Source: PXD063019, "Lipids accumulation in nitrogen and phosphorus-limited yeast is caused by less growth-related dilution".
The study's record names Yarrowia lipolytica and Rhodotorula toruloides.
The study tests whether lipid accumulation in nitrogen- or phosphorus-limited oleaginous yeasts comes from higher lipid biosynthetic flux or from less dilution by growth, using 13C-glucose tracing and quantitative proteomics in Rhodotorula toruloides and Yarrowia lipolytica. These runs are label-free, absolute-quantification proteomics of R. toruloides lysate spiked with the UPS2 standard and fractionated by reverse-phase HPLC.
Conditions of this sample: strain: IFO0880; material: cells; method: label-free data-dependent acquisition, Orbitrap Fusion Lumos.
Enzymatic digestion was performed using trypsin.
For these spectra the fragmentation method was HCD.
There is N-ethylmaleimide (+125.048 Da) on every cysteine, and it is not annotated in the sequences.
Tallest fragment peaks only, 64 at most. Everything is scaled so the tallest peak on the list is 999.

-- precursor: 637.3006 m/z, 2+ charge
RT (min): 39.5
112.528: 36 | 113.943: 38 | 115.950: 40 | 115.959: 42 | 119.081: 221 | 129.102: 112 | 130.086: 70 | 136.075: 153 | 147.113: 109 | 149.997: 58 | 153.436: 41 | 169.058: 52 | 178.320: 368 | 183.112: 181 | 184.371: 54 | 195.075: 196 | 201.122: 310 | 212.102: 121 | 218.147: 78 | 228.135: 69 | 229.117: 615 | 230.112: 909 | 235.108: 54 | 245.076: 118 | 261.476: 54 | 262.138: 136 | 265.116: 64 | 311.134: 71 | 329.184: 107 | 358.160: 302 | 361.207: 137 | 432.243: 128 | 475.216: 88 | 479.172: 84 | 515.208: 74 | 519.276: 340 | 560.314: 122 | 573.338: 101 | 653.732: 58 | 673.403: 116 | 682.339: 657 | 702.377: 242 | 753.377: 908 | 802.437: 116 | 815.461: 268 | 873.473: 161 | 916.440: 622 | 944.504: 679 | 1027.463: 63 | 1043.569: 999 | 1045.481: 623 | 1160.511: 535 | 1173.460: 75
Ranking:
* LDEYAYSAVDK, probability 0.99
Modifications: none
Theoretical neutral mass: 1272.5874 Da
Share of listed intensity explained: 51%
Bonds covered: 10 of 10
Neutral mass: 1272.587 Da
Order taken from the database: none
What each peak is: {"y1-H2O": 129.102, "y1-NH3": 130.086, "immonium Y": 136.075, "y1": 147.113, "a2": 201.122, "b2": 229.117, "internal YA": 235.108, "internal DE": 245.076, "y2": 262.138, "b3": 358.160, "y3": 361.207, "y4": 432.243, "internal DEYA": 479.172, "y5": 519.276, "y6": 682.339, "y7": 753.377, "y8": 916.440, "y9-H2O": 1027.463, "y9": 1045.481, "y10": 1160.511}
Another precursor seems to contribute: TQVELENQIAK (2+, m/z 636.84): y2 218.147, b2 230.112, y5 573.338, y6 702.377, y7 815.461, y8 944.504, y9 1043.569